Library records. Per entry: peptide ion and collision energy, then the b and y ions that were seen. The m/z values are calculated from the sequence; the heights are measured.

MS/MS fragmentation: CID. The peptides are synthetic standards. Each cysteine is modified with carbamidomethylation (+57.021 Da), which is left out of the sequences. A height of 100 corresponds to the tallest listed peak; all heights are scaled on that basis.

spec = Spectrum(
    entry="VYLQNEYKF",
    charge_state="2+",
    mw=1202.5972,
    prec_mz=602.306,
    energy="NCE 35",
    data={263.14: (43, "b2"), 294.18: (26, "y2"), 376.22: (16, "b3"), 414.70: (1, "y6 2+"), 457.24: (21, "y3"), 471.24: (20, "y7 2+"), 504.28: (13, "b4"), 519.77: (25, "b8 2+"), 552.77: (13, "y8 2+"), 586.29: (6, "y4"), 618.32: (4, "b5"), 700.33: (25, "y5"), 747.37: (15, "b6"), 828.39: (31, "y6"), 910.43: (60, "b7"), 941.47: (100, "y7"), 1038.53: (30, "b8"), 1104.54: (6, "y8")}
)

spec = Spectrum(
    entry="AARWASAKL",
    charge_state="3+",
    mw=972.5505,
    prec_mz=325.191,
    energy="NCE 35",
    data={132.10: (3, "y1"), 143.08: (17, "b2"), 150.09: (1, "b3 2+"), 209.64: (20, "y4 2+"), 243.13: (10, "b4 2+"), 245.16: (6, "y5 2+"), 260.20: (6, "y2"), 278.65: (76, "b5 2+"), 299.18: (8, "b3"), 331.23: (9, "y3"), 338.19: (1, "y6 2+"), 357.69: (1, "b7 2+"), 416.25: (96, "y7 2+"), 418.27: (100, "y4"), 421.74: (7, "b8 2+"), 451.76: (48, "y8 2+"), 485.26: (9, "b4"), 489.30: (6, "y5"), 556.30: (9, "b5"), 643.33: (1, "b6"), 675.38: (1, "y6"), 714.37: (1, "b7")}
)

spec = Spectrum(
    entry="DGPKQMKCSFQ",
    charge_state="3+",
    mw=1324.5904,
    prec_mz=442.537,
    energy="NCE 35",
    data={147.08: (14, "y1"), 173.06: (1, "b2"), 263.63: (1, "b5 2+"), 270.11: (1, "b3"), 294.14: (1, "y2"), 329.15: (1, "b6 2+"), 381.18: (1, "y3"), 398.20: (5, "b4"), 400.68: (2, "y6 2+"), 464.70: (1, "y7 2+"), 473.22: (1, "b8 2+"), 516.73: (8, "b9 2+"), 526.26: (3, "b5"), 528.75: (1, "y8 2+"), 541.21: (9, "y4"), 577.28: (4, "y9 2+"), 590.27: (100, "b10 2+"), 605.79: (1, "y10 2+"), 657.30: (5, "b6"), 669.30: (1, "y5"), 785.40: (1, "b7"), 800.34: (1, "y6"), 928.40: (1, "y7"), 945.43: (1, "b8"), 1032.46: (1, "b9")}
)

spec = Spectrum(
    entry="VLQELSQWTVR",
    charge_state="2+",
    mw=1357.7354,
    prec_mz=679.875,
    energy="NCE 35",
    data={213.16: (3, "b2"), 274.19: (18, "y2"), 341.22: (9, "b3"), 345.19: (1, "y5 2+"), 375.24: (32, "y3"), 388.71: (1, "y6 2+"), 445.25: (1, "y7 2+"), 470.26: (15, "b4"), 561.31: (52, "y4"), 573.80: (52, "y9 2+"), 583.34: (40, "b5"), 630.34: (10, "y10 2+"), 689.37: (28, "y5"), 776.40: (100, "y6"), 798.44: (21, "b7"), 889.49: (34, "y7"), 984.51: (24, "b8"), 1018.53: (36, "y8"), 1085.56: (21, "b9"), 1146.59: (15, "y9"), 1184.63: (8, "b10"), 1259.67: (1, "y10")}
)

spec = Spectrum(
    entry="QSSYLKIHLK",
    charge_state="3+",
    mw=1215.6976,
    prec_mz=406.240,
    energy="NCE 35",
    data={147.11: (16, "y1"), 199.13: (10, "y3 2+"), 216.10: (4, "b2"), 255.67: (21, "y4 2+"), 260.20: (16, "y2"), 303.13: (1, "b3"), 319.72: (23, "y5 2+"), 354.19: (1, "b6 2+"), 376.26: (29, "y6 2+"), 397.26: (17, "y3"), 457.79: (27, "y7 2+"), 466.19: (2, "b4"), 479.26: (7, "b8 2+"), 501.31: (71, "y8 2+"), 510.34: (28, "y4"), 535.80: (100, "b9 2+"), 544.83: (88, "y9 2+"), 579.28: (1, "b5"), 638.43: (7, "y5"), 707.37: (1, "b6"), 751.52: (1, "y6"), 820.46: (1, "b7"), 1001.61: (1, "y8")}
)

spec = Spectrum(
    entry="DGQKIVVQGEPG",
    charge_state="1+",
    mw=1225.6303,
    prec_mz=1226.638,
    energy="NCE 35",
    data={359.16: (1, "y4"), 429.21: (1, "b4"), 487.21: (1, "y5"), 542.29: (5, "b5"), 586.28: (1, "y6"), 641.36: (11, "b6"), 685.35: (1, "y7"), 740.43: (16, "b7"), 798.44: (1, "y8"), 868.49: (14, "b8"), 925.51: (6, "b9"), 926.53: (6, "y9"), 1054.55: (100, "b10"), 1054.59: (100, "y10"), 1111.61: (17, "y11"), 1151.61: (3, "b11")}
)